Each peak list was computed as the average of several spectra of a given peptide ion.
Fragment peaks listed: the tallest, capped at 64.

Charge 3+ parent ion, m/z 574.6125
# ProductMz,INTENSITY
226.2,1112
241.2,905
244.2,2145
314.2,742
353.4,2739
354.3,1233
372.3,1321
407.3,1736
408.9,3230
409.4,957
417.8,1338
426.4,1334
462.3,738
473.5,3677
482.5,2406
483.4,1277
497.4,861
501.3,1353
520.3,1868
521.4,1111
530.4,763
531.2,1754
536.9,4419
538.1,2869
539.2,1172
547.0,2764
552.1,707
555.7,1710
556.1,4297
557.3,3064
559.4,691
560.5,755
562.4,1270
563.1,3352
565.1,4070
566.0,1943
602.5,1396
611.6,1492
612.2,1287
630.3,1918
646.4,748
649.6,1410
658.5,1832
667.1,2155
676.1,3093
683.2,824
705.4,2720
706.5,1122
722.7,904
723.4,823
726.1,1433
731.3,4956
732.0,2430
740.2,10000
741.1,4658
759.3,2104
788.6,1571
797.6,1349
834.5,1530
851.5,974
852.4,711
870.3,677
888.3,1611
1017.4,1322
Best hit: GGKEEEEEEGKIYPK - firm, 99%
Mods: none | Chemical formula: C74H116N18O29 | Monoisotopic mass: 1720.8156 Da | Explained intensity: 45% | Taxon: Rattus norvegicus
Peaks accounted for: 740.2 y12²⁺ or b13²⁺; 536.9 y13³⁺; 408.9 y7-H2O²⁺; 676.1 y11²⁺; 547.0 y9²⁺; 353.4 y6²⁺; 705.4 y6; 482.5 y8²⁺; 244.2 y2; 759.3 b7; 630.3 b6; 520.3 y4; 658.5 b12²⁺; 407.3 y3; 888.3 b8; 788.6 b14²⁺; 834.5 y7; 611.6 y10²⁺; 501.3 b5; 417.8 y7²⁺; 1017.4 b9; 706.5 y6+i; 226.2 b3-NH3 or y2-H2O; 870.3 b8-H2O

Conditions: This sample is of Rattus norvegicus origin. The spectra were recorded with CID fragmentation. The fragment scans are low resolution (about ±0.5 m/z).